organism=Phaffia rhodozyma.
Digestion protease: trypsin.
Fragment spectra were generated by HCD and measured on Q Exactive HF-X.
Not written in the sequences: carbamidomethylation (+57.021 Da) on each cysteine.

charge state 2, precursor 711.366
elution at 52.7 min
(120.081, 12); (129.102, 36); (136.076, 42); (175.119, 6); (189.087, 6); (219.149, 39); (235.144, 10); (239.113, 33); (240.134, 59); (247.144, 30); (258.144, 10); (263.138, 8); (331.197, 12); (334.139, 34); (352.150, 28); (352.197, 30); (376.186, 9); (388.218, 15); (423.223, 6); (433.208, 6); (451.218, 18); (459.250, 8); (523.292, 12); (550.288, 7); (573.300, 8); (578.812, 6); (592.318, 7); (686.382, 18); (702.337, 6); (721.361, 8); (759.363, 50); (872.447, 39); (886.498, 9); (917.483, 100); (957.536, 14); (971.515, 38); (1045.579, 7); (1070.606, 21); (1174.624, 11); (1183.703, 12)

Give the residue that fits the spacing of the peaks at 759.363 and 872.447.
A difference of 113.084 is observed; it matches leucine or isoleucine (L/I), residue mass 113.084.

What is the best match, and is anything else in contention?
{"TSYVVLGENAGPSK": "very high"}

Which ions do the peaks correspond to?
331.20: y(3)
388.22: y(4)
459.25: y(5)
573.30: y(6)
702.34: y(7)
759.36: y(8)
872.45: y(9)
971.52: y(10)
189.09: b(2)
352.15: b(3)
451.22: b(4)
550.29: b(5)
129.10: y(1)-H2O
334.14: b(3)-H2O
433.21: b(4)-H2O
423.22: a(4)
136.08: imm Y

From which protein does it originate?
Replication factor C subunit 1 (A0A0F7SQI4), residues 322 to 335.

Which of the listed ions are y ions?
y3, y4, y5, y6, y7, y8, y9 and y10.